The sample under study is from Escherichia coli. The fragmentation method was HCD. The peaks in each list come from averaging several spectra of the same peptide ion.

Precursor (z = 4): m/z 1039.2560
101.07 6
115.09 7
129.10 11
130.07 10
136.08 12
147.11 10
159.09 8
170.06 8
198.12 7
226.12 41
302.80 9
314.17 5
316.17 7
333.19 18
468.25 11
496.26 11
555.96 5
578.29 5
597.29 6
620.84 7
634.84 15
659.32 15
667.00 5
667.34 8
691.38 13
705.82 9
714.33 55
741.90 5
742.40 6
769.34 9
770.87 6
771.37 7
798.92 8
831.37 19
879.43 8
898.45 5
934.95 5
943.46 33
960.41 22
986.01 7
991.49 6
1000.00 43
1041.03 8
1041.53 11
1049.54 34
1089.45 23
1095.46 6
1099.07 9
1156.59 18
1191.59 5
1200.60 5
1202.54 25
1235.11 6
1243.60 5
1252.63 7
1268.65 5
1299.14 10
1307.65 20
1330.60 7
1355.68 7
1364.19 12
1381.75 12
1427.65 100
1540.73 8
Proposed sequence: LKGVDDRDAANLLTNC[Carbamidomethyl]EIVVDSSQLPQLEEGDYYWK [confident, 99%]
PTMs: carbamidomethylation on C16 | Calculated monoisotopic mass: 4152.9950 Da | Cleavages seen: 22 of 35 | Protein match: Ribosome maturation factor RimM (rimM, P0A7X6) | Order not shown by the fragments: L1-A10, C16-E17, S22-Q24, G31-D32
Peak assignments:
101.07 6 immonium Q
115.09 7 ?
129.10 11 y1-H2O
130.07 10 ?
136.08 12 immonium Y
147.11 10 y1
159.09 8 immonium W
170.06 8 ?
198.12 7 internal-PQ-CO
226.12 41 internal-PQ
302.80 9 ?
314.17 5 internal-VVD
316.17 7 y2-NH3
333.19 18 y2
468.25 11 internal-PQLE
496.26 11 y3
555.96 5 ?
578.29 5 b11++
597.29 6 internal-PQLEE
620.84 7 ?
634.84 15 b12++
659.32 15 y4
667.00 5 b18+++
667.34 8 b18+++ isotope
691.38 13 b13++
705.82 9 y11-NH3++
714.33 55 y11++
741.90 5 b14++
742.40 6 b14++ isotope
769.34 9 ?
770.87 6 y12++
771.37 7 y12++ isotope
798.92 8 b15++
831.37 19 y6
879.43 8 ?
898.45 5 ?
934.95 5 b17-NH3++
943.46 33 b17++
960.41 22 y7
986.01 7 ?
991.49 6 b18-NH3++
1000.00 43 b18++
1041.03 8 b19-NH3++
1041.53 11 b10
1049.54 34 b19++
1089.45 23 y8
1095.46 6 ?
1099.07 9 b20++
1156.59 18 b21++
1191.59 5 b22-NH3++
1200.60 5 ?
1202.54 25 y9
1235.11 6 b23-NH3++
1243.60 5 ?
1252.63 7 ?
1268.65 5 ?
1299.14 10 b24-NH3++
1307.65 20 b24++
1330.60 7 y10
1355.68 7 b25-NH3++
1364.19 12 b25++
1381.75 12 b13
1427.65 100 y11
1540.73 8 y12